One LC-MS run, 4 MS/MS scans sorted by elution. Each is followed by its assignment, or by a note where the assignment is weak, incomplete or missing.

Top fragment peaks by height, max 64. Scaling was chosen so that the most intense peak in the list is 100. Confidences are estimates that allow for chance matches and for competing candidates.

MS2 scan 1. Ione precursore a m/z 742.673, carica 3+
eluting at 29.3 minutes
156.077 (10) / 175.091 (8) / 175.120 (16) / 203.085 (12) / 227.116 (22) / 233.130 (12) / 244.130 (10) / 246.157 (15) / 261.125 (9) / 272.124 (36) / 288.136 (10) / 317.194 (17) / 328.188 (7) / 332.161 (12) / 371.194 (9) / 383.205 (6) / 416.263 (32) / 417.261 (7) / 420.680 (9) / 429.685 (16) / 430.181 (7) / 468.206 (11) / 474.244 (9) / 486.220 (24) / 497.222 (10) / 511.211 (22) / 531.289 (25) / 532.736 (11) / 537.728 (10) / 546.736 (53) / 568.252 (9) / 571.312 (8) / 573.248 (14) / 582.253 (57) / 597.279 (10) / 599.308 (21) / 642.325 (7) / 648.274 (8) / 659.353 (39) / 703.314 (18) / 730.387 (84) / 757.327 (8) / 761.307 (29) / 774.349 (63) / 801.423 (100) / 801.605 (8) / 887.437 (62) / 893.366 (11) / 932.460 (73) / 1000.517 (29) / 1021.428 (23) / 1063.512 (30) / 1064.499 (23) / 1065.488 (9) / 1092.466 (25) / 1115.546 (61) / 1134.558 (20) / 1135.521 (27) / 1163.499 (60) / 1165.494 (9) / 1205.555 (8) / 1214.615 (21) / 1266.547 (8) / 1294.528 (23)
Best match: ADRDESSPYAAMMAAQDVAAR
Match confidence: firm
Modifications: none
Backbone bonds with an ion: 14 of 20
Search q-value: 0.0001
Residues whose order the peaks leave open: A1-S7
Explained peaks: 175.12 -> y1, 246.16 -> y2, 317.19 -> y3, 416.26 -> y4, 531.29 -> y5, 659.35 -> y6, 730.39 -> y7, 801.42 -> y8, 932.46 -> y9, 1063.51 -> y10, 1134.56 -> y11, 761.31 -> b7, 429.69 -> b8^2+, 1021.43 -> b9, 511.21 -> b9^2+, 1092.47 -> b10, 546.74 -> b10^2+, 1163.50 -> b11, 582.25 -> b11^2+, 1294.53 -> b12, 642.33 -> y6-NH3, 420.68 -> b8-H2O^2+, 537.73 -> b10-H2O^2+, 573.25 -> b11-H2O^2+, 1266.55 -> a12, 175.09 -> internal AM-CO, 203.09 -> internal AM, 233.13 -> internal PY-CO, 261.13 -> internal PY, 272.12 -> internal SSP, 332.16 -> internal PYA

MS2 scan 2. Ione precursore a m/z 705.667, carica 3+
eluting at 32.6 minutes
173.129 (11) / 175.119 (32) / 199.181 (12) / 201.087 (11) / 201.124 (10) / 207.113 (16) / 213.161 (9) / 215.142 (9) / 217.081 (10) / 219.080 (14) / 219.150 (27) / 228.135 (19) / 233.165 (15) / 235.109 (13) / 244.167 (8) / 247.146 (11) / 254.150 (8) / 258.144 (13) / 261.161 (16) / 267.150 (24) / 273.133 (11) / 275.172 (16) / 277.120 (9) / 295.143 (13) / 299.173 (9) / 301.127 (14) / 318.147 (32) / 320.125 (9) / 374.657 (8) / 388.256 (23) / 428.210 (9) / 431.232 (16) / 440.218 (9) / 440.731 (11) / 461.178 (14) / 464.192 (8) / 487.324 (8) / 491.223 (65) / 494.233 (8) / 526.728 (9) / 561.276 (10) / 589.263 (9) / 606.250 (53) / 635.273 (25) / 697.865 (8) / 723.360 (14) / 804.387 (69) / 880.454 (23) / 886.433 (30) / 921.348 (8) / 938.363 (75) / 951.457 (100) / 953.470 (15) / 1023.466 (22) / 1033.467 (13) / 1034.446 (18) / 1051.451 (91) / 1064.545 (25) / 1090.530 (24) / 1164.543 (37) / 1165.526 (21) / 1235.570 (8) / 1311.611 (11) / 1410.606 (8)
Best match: HYYSNTDGLIFVVDSNDR
Match confidence: firm
Modifications: none
Backbone bonds with an ion: 9 of 17
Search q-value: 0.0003
Residues whose order the peaks leave open: H1-Y2, S4-G8, S15-D17
Explained peaks: 175.12 -> y1, 491.22 -> y4, 606.25 -> y5, 804.39 -> y7, 951.46 -> y8, 1064.55 -> y9, 301.13 -> b2, 464.19 -> b3, 938.36 -> b8, 1051.45 -> b9, 1164.54 -> b10, 1311.61 -> b11, 374.66 -> b6-H2O^2+, 921.35 -> b8-NH3, 461.18 -> b8-NH3^2+, 273.13 -> a2, 217.08 -> internal TD, 219.15 -> internal FV-CO, 233.17 -> internal IF-CO, 247.15 -> internal FV, 261.16 -> internal IF

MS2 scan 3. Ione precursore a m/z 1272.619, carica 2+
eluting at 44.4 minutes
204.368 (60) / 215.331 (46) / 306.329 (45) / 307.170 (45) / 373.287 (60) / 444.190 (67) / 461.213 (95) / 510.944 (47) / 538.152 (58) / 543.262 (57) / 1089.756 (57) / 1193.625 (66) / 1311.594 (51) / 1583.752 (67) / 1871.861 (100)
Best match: AGANFVIC(+57.02)QWGFDDEANYLLLK
Match confidence: tentative
Explained peaks: 373.29 -> y3, 1193.63 -> y10, 1583.75 -> y13, 1871.86 -> y15, 461.21 -> b5, 444.19 -> b5-NH3, 543.26 -> b6-NH3

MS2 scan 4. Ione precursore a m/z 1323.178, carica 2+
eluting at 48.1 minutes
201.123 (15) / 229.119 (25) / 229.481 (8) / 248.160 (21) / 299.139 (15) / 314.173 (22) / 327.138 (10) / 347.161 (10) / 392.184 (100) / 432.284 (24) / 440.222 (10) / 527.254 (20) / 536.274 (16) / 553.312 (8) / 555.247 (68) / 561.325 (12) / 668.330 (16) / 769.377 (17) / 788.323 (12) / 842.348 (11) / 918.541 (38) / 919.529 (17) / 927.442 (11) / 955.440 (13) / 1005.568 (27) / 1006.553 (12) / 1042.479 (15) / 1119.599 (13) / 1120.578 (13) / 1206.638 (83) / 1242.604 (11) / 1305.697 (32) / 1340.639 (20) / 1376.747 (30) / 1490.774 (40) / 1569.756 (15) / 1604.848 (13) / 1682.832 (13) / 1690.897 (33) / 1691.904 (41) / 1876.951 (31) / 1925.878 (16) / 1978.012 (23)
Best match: DIYYITGESINAVSNSPFLEALTK
Match confidence: firm
Modifications: none
Backbone bonds with an ion: 17 of 23
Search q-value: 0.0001
Residues whose order the peaks leave open: D1-I2, G7-E8, P17-L19, A21-L22, T23-K24
Explained peaks: 248.16 -> y2, 432.28 -> y4, 561.33 -> y5, 918.54 -> y8, 1005.57 -> y9, 1119.60 -> y10, 1206.64 -> y11, 1305.70 -> y12, 1376.75 -> y13, 1490.77 -> y14, 1690.90 -> y16, 1876.95 -> y18, 1978.01 -> y19, 229.12 -> b2, 392.18 -> b3, 555.25 -> b4, 668.33 -> b5, 769.38 -> b6, 955.44 -> b8, 1042.48 -> b9, 1340.64 -> b12, 201.12 -> a2, 527.25 -> a4, 927.44 -> a8, 314.17 -> internal LEA, 1691.90 -> y16 isotope

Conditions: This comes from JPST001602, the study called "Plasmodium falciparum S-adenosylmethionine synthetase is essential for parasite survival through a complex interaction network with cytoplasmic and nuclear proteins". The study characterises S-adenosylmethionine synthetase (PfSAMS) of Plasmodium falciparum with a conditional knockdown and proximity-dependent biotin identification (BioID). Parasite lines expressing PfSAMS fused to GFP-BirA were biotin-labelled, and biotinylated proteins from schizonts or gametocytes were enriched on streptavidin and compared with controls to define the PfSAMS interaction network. Sample conditions: organism: Plasmodium falciparum; strain: NF54; extract: streptavidin pull-down of biotinylated proteins; method: nanoLC-MS/MS Orbitrap Exploris 480 DDA positive mode. Enzymatic digestion was performed using trypsin. MS2 fragmentation method: HCD.